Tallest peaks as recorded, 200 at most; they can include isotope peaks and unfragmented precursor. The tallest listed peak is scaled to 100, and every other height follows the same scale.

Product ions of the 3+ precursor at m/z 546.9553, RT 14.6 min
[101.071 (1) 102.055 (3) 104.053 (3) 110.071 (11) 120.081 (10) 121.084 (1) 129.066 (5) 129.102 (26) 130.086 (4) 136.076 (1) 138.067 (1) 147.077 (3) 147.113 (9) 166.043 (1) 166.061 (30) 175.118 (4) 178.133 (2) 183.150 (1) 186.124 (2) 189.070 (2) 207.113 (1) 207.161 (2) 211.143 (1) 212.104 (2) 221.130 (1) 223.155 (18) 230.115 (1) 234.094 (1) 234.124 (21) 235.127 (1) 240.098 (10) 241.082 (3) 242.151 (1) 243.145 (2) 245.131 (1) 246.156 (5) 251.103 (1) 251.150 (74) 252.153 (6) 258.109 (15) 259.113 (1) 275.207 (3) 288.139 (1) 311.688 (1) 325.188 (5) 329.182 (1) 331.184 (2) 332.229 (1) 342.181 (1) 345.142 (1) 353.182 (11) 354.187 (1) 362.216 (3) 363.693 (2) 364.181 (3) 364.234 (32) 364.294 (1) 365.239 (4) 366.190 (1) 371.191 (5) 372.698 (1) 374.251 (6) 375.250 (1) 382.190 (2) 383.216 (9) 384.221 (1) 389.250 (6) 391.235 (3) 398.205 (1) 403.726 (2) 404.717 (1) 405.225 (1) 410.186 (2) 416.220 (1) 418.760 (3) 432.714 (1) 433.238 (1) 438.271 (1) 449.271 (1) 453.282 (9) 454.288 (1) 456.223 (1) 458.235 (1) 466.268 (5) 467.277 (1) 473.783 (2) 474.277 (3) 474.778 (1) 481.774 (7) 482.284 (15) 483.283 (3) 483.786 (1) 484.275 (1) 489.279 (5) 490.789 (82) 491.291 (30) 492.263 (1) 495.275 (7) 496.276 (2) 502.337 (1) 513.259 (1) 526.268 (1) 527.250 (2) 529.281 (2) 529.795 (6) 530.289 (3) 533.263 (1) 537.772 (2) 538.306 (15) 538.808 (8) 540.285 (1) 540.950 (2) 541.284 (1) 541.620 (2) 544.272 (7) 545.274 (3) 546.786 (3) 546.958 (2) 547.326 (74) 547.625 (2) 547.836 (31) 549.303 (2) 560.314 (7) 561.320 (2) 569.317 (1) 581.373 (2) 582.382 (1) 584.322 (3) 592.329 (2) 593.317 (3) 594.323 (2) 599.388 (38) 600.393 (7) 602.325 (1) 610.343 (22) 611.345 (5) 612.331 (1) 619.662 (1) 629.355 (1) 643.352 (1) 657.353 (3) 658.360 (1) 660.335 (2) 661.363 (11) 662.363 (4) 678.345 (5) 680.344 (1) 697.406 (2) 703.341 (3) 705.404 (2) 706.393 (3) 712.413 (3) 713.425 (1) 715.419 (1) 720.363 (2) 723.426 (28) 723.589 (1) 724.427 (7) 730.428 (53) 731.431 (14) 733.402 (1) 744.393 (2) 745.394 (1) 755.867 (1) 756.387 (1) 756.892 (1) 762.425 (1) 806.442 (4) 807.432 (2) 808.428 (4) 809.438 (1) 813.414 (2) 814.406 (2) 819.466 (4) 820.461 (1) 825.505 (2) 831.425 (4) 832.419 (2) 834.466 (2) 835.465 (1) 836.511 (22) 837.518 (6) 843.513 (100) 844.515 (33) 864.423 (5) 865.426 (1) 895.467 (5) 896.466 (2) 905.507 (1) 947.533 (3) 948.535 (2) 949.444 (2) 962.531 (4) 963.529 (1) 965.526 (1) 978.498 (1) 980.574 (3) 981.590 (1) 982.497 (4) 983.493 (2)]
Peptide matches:
- KASEQISSFTADARK - 90%
Modifications: none; Calculated mass: 1637.8373 Da; Error: +4.1 ppm; Intensity explained: 13%
Fragment annotation:
129.10	y1-H2O
661.36	y6
120.08	imm(F)
147.11	y1
560.31	y5
544.27	b5
374.25	y3
895.47	y8
489.28	y4
808.43	y7
130.09	y1-NH3
982.50	y9
831.43	b8
662.36	y6 isotope
102.06	imm(E)
657.35	b6
545.27	b5 isotope
364.18	b7-NH3++
527.25	b5-NH3
813.41	b8-H2O
540.95	prec-H2O+++
561.32	y5 isotope
896.47	y8 isotope
331.18	y6++
744.39	b7
983.49	y9 isotope
720.36	y13++
541.62	prec-H2O+++ 2nd isotope
814.41	b8-NH3
363.69	b7-H2O++
541.28	prec-H2O+++ isotope
404.72	y7++
101.07	imm(Q)
398.21	b4-H2O
978.50	b9
416.22	b4
372.70	b7++
658.36	b6 isotope
809.44	y7 isotope
526.27	b5-H2O
612.33	y11++
329.18	b6++
755.87	y14++
121.08	imm(F) isotope
745.39	b7 isotope
643.35	y6-H2O
Further peaks fit a co-eluting peptide: IHIMPIGGKK (2+), giving b2 251.15, y2 275.21, y3 332.23, b3 364.23, y4 389.25, b4 495.28, y5 502.34, b5 592.33, y6 599.39, y7 730.43, y8 843.51, y9 980.57

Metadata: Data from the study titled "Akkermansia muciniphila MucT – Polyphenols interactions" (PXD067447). The sample originates from Akkermansia muciniphila ATCC BAA-835. The sample: strain: MucT (ATCC BAA-835); material: cells; medium: basal medium; treatment: vehicle control; time: 21 h. The digest was prepared with trypsin. Instrument used: Orbitrap Exploris 480. Fragmentation used: HCD.